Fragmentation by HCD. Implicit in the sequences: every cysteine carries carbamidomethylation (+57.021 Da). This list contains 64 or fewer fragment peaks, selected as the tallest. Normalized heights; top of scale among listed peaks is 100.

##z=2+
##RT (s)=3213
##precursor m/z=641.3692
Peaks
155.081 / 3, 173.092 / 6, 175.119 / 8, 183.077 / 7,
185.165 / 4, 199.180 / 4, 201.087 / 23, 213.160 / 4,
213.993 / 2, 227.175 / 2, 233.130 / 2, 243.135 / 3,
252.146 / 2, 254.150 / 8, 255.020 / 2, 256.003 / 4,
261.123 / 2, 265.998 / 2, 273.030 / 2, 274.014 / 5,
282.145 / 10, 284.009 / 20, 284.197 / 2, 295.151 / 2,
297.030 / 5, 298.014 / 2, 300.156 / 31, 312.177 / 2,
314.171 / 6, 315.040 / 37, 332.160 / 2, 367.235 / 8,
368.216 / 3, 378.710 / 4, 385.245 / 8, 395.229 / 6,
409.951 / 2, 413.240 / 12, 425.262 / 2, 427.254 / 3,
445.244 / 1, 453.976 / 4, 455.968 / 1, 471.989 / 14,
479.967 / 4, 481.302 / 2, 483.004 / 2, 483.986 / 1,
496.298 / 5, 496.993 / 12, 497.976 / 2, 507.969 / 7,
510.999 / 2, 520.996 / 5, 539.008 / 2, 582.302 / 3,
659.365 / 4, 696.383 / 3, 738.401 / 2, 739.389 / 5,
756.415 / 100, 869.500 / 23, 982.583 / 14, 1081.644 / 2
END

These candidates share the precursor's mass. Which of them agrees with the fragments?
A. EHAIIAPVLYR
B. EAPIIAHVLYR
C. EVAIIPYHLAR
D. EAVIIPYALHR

D. b and y ions that find a matching peak: 1 for A, 3 for B, 9 for C and 13 for D.

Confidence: confident
Peak identities: 175.119 = y1, 312.177 = y2, 425.262 = y3, 496.298 = y4, 659.365 = y5, 756.415 = y6, 378.710 = y6²⁺, 869.500 = y7, 982.583 = y8, 1081.644 = y9, 201.087 = b2, 300.156 = b3, 413.240 = b4, 295.151 = y2-NH3, 739.389 = y6-NH3, 183.077 = b2-H2O, 282.145 = b3-H2O, 395.229 = b4-H2O, 173.092 = a2, 385.245 = a4, 185.165 = int. VI-CO, 199.180 = int. II-CO, 213.160 = int. VI, 227.175 = int. II, 233.130 = int. PY-CO, 261.123 = int. PY, 284.197 = int. AVI, 332.160 = int. PYA, 445.244 = int. IPYA, 582.302 = int. PYALH